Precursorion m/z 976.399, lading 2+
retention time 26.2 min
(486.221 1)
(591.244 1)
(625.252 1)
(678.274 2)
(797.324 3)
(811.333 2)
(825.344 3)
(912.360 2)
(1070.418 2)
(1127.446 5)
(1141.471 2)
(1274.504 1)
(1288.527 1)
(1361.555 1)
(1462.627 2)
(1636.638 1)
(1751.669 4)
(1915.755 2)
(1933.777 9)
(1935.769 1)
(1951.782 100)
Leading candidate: SLDC(pam)TSFGGTDGEC(cam)EFR
Posterior probability: 0.75
Neutral mass: 1950.783 Da
What each peak is: 591.244 (b5); 678.274 (b6); 797.324 (y6); 825.344 (b7); 912.360 (y7); 1070.418 (y9); 1127.446 (y10); 1274.504 (y11); 1361.555 (y12); 1636.638 (y14); 1751.669 (y15); 1951.782 (precursor)

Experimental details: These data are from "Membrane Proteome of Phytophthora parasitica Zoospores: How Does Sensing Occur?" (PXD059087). Sampled organism(s): Phytophthora nicotianae. Conditions of this sample: material: zoospore cell body membrane fraction; time: zoospore stage; medium: V8 liquid medium, then 2% water agar for 7 days, zoospores released in water; extract: membrane-enriched (Mem-PER), SDS-PAGE gel band in-gel tryptic digest. The digesting enzyme was trypsin. The instrument was timsTOF Pro.